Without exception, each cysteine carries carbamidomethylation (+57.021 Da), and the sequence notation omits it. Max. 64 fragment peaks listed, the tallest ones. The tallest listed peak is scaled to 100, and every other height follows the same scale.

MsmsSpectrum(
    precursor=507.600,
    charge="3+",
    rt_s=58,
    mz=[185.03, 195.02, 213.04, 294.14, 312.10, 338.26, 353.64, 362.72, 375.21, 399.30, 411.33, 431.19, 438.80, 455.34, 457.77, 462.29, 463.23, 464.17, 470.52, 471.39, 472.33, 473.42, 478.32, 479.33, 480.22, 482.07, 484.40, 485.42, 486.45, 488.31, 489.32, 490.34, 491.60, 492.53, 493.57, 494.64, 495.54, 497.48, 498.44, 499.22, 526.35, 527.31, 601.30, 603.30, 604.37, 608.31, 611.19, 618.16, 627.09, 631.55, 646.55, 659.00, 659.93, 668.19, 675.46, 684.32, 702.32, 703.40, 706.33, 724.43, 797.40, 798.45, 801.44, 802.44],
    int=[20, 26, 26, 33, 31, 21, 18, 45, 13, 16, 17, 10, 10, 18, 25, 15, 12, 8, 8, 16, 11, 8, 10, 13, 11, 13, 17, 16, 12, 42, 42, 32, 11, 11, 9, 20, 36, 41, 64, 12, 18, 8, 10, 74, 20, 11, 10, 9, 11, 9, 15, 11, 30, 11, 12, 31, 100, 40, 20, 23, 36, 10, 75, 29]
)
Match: LAAEELGLPTSTYR, probability 99%
Mods: none | Monoisotopic mass: 1519.7882 Da | Explained intensity: 22% | Backbone bonds with an ion: 5 of 13 | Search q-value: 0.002 | Order not fixed by the main ion series: L1-A2, A3-G7, P9-T10, S11-T12, Y13-R14
Ions assigned:
185.03  b2
338.26  y2
362.72  y6 2+
399.30  b8 2+
498.44  b10 2+
526.35  y4
527.31  y4 isotope
684.32  b7
706.33  y6-H2O
724.43  y6
797.40  b8
798.45  b8 isotope

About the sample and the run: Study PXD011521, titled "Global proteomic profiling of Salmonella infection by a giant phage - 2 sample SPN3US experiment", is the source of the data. Enzymatic digestion was performed using trypsin. The measurements were made on LTQ Orbitrap Velos. Fragment masses are of low resolution, good to about 0.5 m/z.